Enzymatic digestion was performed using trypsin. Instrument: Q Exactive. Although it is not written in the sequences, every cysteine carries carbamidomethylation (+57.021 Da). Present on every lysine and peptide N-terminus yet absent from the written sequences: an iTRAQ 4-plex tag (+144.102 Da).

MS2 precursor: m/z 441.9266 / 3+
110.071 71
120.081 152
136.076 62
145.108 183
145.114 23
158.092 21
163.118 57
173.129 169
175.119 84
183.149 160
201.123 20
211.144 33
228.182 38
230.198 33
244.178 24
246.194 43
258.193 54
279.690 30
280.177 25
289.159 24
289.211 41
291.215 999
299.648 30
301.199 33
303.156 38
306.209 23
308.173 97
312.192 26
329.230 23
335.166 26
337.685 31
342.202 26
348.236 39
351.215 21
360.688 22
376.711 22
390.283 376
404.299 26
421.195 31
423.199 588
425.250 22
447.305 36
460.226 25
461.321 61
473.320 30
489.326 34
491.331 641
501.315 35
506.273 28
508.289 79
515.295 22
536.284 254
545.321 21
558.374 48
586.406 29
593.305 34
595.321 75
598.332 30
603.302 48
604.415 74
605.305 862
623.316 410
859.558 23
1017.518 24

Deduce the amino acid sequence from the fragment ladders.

The precursor sits at m/z 441.9266 with charge 3+, so the neutral mass is 1322.758 Da.

Stepping through the y ions from the C-terminus, beginning from water plus a proton (19.018):
y1 291.215: +272.197 = K(+144.10)
y2 390.283: +99.068 = V
y3 491.331: +101.048 = T
y4 604.415: +113.084 = L/I
Spacing between the final y ion and MH+: 719.35 = a stretch of undetermined residues

b series, N-terminal end first, starting from the mass of a proton (1.007):
b1 308.173: +307.166 = Y with the terminal +144.10
b2 423.199: +115.026 = D
b3 536.284: +113.085 = L/I
b4 623.316: +87.032 = S

Across the two ladders, b 623.316 to the complement of y 604.415: 97.04 = P

Match = YDLSPITVK, mass (calc.) = 1322.769 Da. The steps do not tell L from I, so the letters chosen there are not shown by the ladders.

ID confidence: fairly confident, 90%
Fragment annotation:
136.076 → immonium Y
145.108 → intact tag
173.129 → int LS-CO
183.149 → int PI-CO
201.123 → int LS
211.144 → int PI
280.177 → a1
291.215 → y1
301.199 → y7^3+
308.173 → b1
312.192 → int PIT
390.283 → y2
423.199 → b2
473.320 → y3-H2O
491.331 → y3
508.289 → a3
536.284 → b3
586.406 → y4-H2O
595.321 → a4
604.415 → y4
605.305 → b4-H2O
623.316 → b4